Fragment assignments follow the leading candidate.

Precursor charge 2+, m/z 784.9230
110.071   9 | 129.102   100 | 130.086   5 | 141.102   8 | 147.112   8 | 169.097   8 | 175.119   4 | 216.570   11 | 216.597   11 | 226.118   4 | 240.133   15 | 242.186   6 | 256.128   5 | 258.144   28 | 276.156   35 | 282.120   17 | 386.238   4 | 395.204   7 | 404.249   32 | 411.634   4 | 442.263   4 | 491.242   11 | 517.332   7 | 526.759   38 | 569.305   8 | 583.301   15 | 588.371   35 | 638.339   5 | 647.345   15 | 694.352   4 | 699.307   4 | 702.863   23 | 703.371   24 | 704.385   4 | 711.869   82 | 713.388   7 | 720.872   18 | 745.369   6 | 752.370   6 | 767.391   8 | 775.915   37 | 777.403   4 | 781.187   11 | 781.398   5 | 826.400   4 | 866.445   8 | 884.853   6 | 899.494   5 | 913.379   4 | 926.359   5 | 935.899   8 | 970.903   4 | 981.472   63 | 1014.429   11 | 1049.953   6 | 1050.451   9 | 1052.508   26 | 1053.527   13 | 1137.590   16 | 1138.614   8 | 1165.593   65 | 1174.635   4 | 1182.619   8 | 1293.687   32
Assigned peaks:
ion	m/z
imm H	110.071
y1-H2O	129.102
y1-NH3	130.086
y1	147.112
int. LK	242.186
y2-H2O	258.144
y2	276.156
b3	282.120
y3-H2O	386.238
b4	395.204
y3	404.249
int. ALKE	442.263
b9++	491.242
y4	517.332
b10++	526.759
b11++	583.301
y5	588.371
b6	638.339
b12++	647.345
b13-H2O++	702.863
y12-NH3++	704.385
b13++	711.869
p-H2O++	775.915
b8	866.445
b9	981.472
b10	1052.508
b11	1165.593
y10	1174.635
b12	1293.687
Proposed sequence: SGHLSREVDALKEK
Reliability: very high
Molecular formula: C66H113N21O23 | Mass error: -0.2 ppm | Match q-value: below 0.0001 | Observed mass: 1567.831 Da

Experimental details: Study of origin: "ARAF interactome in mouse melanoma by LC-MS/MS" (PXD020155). This sample is of Mus musculus origin. The study asks which proteins bind ARAF in NRAS-mutated mouse melanoma cells. Endogenous ARAF was immunoprecipitated from ARAF-only cells (BRAF and CRAF double knockout, 5 replicates) and from control cells with shRNA knockdown of ARAF (4 replicates). The immune complexes were compared by label-free quantitative LC-MS/MS. Recorded for this sample: strain: NRAS-mutated mouse melanoma cells; material: cultured melanoma cells; medium: HAM F-12 with 10% fetal bovine serum; extract: anti-ARAF immunoprecipitation, on-bead tryptic digest. The peptides come from proteins digested with trypsin. Peptides were fragmented with HCD and the spectra were recorded on Q Exactive HF-X.